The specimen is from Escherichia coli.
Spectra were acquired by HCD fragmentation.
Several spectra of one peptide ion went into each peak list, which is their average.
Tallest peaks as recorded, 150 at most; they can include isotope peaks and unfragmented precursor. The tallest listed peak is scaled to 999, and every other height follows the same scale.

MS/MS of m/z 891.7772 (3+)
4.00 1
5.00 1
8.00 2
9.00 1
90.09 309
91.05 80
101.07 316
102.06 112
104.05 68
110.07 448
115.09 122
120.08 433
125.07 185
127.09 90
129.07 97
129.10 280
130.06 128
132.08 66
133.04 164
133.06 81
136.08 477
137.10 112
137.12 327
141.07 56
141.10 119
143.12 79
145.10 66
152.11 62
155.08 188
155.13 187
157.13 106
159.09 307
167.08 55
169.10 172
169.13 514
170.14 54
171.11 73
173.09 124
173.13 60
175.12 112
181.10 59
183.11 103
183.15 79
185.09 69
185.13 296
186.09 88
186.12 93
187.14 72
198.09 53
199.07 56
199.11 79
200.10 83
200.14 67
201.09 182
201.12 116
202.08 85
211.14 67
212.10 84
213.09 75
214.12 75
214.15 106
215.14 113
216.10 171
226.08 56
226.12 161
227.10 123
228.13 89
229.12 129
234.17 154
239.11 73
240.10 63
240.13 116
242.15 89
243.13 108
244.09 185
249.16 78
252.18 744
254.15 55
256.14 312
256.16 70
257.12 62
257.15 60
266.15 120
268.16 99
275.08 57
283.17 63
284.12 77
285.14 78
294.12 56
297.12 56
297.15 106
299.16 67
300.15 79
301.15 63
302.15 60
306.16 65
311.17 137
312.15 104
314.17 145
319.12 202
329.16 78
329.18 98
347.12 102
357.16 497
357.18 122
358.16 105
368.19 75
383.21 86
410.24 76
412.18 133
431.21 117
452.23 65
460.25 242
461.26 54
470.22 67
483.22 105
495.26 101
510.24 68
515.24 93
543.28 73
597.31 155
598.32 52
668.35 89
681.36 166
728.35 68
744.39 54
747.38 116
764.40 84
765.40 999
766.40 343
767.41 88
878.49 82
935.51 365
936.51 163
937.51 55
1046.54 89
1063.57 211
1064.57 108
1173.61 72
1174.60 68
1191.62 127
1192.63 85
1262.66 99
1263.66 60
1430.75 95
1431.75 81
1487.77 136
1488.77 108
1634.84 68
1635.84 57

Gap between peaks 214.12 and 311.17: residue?
They sit 97.05 apart, and that matches proline (P) (residue mass 97.05).

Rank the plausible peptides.
1. GGVPVC(cam)WPWFGPAAQQGLPAHGFAR(+10) (99%)

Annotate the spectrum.
mz,ion
185.13,y1 +R(+10)
256.16,y2 +A
460.25,y4 +GF
597.31,y5 +H
299.16,y5++
668.35,y6 +A
765.40,y7 +P
383.21,y7++
878.49,y8 +L
935.51,y9 +G
1063.57,y10 +Q
1191.62,y11 +Q
1262.66,y12 +A
1430.75,y14 +PA
1487.77,y15 +G
744.39,y15++
1634.84,y16 +F
214.12,b3 +GGV
311.17,b4 +P
410.24,b5 +V
1046.54,y10-NH3
186.12,a3
283.17,a4
226.12,int. GPA
240.13,int. PAA
254.15,int. GVP
268.16,int. GLP
297.15,int. GPAA
302.15,int. FGP
306.16,int. PAH
357.16,int. PVC(cam)
368.19,int. PAAQ
431.21,int. PWF
470.22,int. WPW
510.24,int. PAHGF
101.07,immonium Q
110.07,immonium H
120.08,immonium F
133.04,immonium C(cam)
159.09,immonium W
358.16,int. PVC(cam) iso1
461.26,y4 iso1
598.32,y5 iso1
766.40,y7 iso1
767.41,y7 iso2
936.51,y9 iso1
937.51,y9 iso2
1064.57,y10 iso1
1192.63,y11 iso1
1263.66,y12 iso1
1431.75,y14 iso1
1488.77,y15 iso1
1635.84,y16 iso1

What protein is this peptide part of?
Putative glucose-6-phosphate 1-epimerase (yeaD, P39173), residues 75 to 99.

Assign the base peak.
Peak m/z 765.40 -> y7: the last 7 residues (PAHGFAR), charge 1+.

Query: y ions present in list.
y1, y2, y4, y5, y6, y7, y8, y9, y10, y11, y12, y14, y15 and y16.

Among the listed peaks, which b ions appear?
b3, b4 and b5.